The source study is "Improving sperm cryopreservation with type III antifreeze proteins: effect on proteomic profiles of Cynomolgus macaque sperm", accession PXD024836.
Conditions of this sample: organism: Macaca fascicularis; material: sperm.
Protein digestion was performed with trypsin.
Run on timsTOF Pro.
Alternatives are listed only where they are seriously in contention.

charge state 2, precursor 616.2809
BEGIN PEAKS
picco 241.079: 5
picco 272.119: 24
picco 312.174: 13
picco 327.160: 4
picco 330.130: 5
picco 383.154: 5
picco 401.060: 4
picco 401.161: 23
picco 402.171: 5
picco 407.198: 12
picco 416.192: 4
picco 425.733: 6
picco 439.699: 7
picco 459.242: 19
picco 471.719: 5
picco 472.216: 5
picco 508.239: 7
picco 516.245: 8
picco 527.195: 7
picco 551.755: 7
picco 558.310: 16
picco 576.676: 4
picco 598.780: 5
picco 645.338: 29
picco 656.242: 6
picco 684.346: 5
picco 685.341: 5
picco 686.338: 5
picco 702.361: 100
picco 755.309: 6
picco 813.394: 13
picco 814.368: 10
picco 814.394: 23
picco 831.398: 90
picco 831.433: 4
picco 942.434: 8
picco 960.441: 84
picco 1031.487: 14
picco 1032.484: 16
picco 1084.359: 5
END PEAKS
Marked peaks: y2 at 312.17; y3 at 459.24; y4 at 558.31; y5 at 645.34; y6 at 702.36; y7 at 831.40; y8 at 960.44; y9 at 1031.49; y9 2+ at 516.25; y10 2+ at 551.76; b3 at 272.12; b4 at 401.16; y6-H2O at 684.35; y6-NH3 at 685.34; y7-H2O at 813.39; y7-NH3 at 814.37; y7-H2O 2+ at 407.20; y8-H2O at 942.43; y8-H2O 2+ at 471.72; y8-NH3 2+ at 472.22; b4-H2O at 383.15; b7-H2O at 656.24; b8-H2O at 755.31; y9 isotope at 1032.48
Best hit: (ac)-SAAEEGSVFHR (99%)
Chemical formula: C52H78N16O19
Matched intensity: 84%
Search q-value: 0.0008
Neutral mass: 1230.547 Da